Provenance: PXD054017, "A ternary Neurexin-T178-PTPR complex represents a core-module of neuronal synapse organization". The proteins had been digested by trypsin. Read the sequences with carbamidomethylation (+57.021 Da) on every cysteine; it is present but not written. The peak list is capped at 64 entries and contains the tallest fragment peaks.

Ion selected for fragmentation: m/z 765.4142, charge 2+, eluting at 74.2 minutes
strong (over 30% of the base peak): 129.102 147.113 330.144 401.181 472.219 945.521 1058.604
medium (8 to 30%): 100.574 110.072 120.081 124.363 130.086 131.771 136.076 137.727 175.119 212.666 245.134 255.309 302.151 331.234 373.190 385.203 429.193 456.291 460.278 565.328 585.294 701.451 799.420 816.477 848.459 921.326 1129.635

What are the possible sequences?
[-17.0265]-QFAAALEDLKEAIK
Reliability: 0.99

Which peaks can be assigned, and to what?
120.081 (imm. F), 129.102 (y1-H2O), 130.086 (y1-NH3), 147.113 (y1), 302.151 (a3), 330.144 (b3), 331.234 (y3), 385.203 (internal-AALE), 401.181 (b4), 429.193 (internal-ALED), 460.278 (y4), 472.219 (b5), 565.328 (y10++), 585.294 (b6), 701.451 (y6), 816.477 (y7), 945.521 (y8), 1058.604 (y9), 1129.635 (y10)

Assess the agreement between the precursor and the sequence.
The mass error is +0.1 ppm, as the calculated m/z is 765.4141.

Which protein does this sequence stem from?
Protein TANC2 (Tanc2, A2A690, Mus musculus), residues 1340 to 1353 (shared; other genes: 1).

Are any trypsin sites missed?
No cut occurred after K10, so the count is 1.